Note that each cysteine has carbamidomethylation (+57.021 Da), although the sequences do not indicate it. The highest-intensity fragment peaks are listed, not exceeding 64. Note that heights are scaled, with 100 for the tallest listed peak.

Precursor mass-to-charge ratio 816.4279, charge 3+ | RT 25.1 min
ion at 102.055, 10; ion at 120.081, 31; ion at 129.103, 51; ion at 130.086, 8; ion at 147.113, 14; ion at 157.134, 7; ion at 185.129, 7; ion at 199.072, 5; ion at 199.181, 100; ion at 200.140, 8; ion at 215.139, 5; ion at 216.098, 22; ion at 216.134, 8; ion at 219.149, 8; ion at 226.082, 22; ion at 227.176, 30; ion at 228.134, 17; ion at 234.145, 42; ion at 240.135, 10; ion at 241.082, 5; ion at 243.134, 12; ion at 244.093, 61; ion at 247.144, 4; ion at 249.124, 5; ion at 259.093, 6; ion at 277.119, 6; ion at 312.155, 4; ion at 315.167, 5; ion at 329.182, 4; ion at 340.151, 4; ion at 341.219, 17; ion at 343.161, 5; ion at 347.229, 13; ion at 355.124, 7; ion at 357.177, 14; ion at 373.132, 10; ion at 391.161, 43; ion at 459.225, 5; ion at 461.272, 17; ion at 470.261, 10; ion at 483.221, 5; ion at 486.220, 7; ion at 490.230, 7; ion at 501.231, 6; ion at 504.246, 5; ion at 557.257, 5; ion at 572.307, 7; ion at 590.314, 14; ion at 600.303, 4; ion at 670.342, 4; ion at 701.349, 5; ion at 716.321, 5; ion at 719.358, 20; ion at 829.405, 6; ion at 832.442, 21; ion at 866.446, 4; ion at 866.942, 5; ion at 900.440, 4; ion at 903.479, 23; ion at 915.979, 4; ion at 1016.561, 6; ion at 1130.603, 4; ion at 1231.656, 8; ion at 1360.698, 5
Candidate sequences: {"LINEFVGGEKETNLALEENISK": 0.99}
PTMs: none
Elemental formula: C107H175N27O38
Precursor mass error: +1.1 ppm
Explained intensity: 90%
Bond coverage: 17 of 21
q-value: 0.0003
Neutral mass: 2446.262 Da
Marked peaks:
ion at 102.055, 10 [immonium E]; ion at 120.081, 31 [immonium F]; ion at 129.103, 51 [y1-18]; ion at 130.086, 8 [y1-17]; ion at 147.113, 14 [y1]; ion at 157.134, 7 [int(LA-28)]; ion at 185.129, 7 [int(LA)]; ion at 199.072, 5 [?]; ion at 199.181, 100 [a2]; ion at 200.140, 8 [int(IN-28)]; ion at 215.139, 5 [int(LE-28)]; ion at 216.098, 22 [int(TN)]; ion at 216.134, 8 [y2-18]; ion at 219.149, 8 [int(FV-28)]; ion at 226.082, 22 [int(NE-18)]; ion at 227.176, 30 [b2]; ion at 228.134, 17 [int(IN)]; ion at 234.145, 42 [y2]; ion at 240.135, 10 [?]; ion at 241.082, 5 [int(EE-18)]; ion at 243.134, 12 [int(LE)]; ion at 244.093, 61 [int(NE)]; ion at 247.144, 4 [int(FV)]; ion at 249.124, 5 [int(EF-28)]; ion at 259.093, 6 [int(EE)]; ion at 277.119, 6 [int(EF)]; ion at 312.155, 4 [?]; ion at 315.167, 5 [int(GEK)]; ion at 329.182, 4 [int(TNL)]; ion at 340.151, 4 [?]; ion at 341.219, 17 [b3]; ion at 343.161, 5 [int(VGGE)]; ion at 347.229, 13 [y3]; ion at 355.124, 7 [?]; ion at 357.177, 14 [int(INE)]; ion at 373.132, 10 [?]; ion at 391.161, 43 [int(NEF)]; ion at 459.225, 5 [?]; ion at 461.272, 17 [y4]; ion at 470.261, 10 [b4]; ion at 483.221, 5 [?]; ion at 486.220, 7 [int(LEEN)]; ion at 490.230, 7 [int(NEFV)]; ion at 501.231, 6 [?]; ion at 504.246, 5 [int(INEF)]; ion at 557.257, 5 [?]; ion at 572.307, 7 [y5-18]; ion at 590.314, 14 [y5]; ion at 600.303, 4 [b5-17]; ion at 670.342, 4 [?]; ion at 701.349, 5 [y6-18]; ion at 716.321, 5 [?]; ion at 719.358, 20 [y6]; ion at 829.405, 6 [?]; ion at 832.442, 21 [y7]; ion at 866.446, 4 [y16^2]; ion at 866.942, 5 [y16^2 iso1]; ion at 900.440, 4 [?]; ion at 903.479, 23 [y8]; ion at 915.979, 4 [y17^2]; ion at 1016.561, 6 [y9]; ion at 1130.603, 4 [y10]; ion at 1231.656, 8 [y11]; ion at 1360.698, 5 [y12]

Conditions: Cleaved with trypsin. Mass spectrometer used: Q Exactive.